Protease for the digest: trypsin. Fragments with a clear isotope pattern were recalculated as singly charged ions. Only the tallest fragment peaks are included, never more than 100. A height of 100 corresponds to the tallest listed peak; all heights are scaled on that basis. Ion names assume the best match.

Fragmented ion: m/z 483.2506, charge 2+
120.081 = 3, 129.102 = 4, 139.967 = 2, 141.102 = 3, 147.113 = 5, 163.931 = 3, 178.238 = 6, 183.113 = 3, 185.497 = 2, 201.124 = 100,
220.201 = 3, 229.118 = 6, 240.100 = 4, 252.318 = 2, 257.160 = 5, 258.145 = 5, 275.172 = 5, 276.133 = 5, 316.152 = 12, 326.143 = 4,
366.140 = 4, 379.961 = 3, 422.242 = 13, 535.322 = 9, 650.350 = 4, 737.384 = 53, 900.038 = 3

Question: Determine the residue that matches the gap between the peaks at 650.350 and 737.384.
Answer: Gap: 87.034 | Match: serine (S) | Residue mass: 87.032

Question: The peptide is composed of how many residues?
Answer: Length: 8 residues.

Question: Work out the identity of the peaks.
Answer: y1 at 147.113; y2 at 275.172; y3 at 422.242; y4 at 535.322; y5 at 650.350; y6 at 737.384; b2 at 229.118; b3 at 316.152; y1-H2O at 129.102; y2-H2O at 257.160; y2-NH3 at 258.145; a2 at 201.124; internal-FQ at 276.133; imm(F) at 120.081

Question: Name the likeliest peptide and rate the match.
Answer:
  DISDIFQK, 99%

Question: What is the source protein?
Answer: Protein-lysine N-methyltransferase SMYD4 (LOC118271784, A0A9R0D7W6, Spodoptera frugiperda), residues 361 to 368 (shared; other genes: 2).

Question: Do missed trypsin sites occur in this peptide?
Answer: Missed cleavages: none.

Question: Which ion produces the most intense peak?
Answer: Assignment for m/z 201.124: a2, i.e. the first 2 residues (DI), charge 1+, minus CO.

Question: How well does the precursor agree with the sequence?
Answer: By calculation the m/z is 483.2506, which means an error of +0.1 ppm.